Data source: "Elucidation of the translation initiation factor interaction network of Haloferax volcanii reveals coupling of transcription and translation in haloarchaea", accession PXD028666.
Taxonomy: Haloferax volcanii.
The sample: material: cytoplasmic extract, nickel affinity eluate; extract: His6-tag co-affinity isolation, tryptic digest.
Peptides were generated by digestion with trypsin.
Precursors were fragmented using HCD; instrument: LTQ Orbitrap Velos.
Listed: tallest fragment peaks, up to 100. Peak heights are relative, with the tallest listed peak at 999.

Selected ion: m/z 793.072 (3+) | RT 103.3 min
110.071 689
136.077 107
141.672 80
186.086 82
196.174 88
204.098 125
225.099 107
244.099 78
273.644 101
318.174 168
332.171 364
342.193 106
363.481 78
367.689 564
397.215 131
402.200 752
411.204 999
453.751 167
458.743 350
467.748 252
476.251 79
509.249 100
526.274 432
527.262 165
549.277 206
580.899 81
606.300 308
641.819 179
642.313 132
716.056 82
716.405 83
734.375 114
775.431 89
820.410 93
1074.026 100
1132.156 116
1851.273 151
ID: RANPSHASLYNALQDVLHSVQG (99%)
Modifications: none | Elemental formula: C102H161N33O33 | Theoretical neutral mass: 2376.1935 Da | Intensity explained: 78% | Bonds covered: 11 of 21 | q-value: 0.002 | Measured neutral mass: 2376.194 Da | Peptide ends: one end was not made by the enzyme | Order not shown by the fragments: R1-N3, P4-S5, L13-L17, H18-V20, Q21-G22
Peak assignments:
204.098 → y2
527.262 → y5
342.193 → b3
526.274 → b5
332.171 → b6++
734.375 → b7
367.689 → b7++
411.204 → b8++
467.748 → b9++
549.277 → b10++
606.300 → b11++
641.819 → b12++
186.086 → y2-H2O
509.249 → b5-NH3
402.200 → b8-H2O++
458.743 → b9-H2O++
225.099 → internal SH
110.071 → H immonium
136.077 → Y immonium
642.313 → b12++ isotope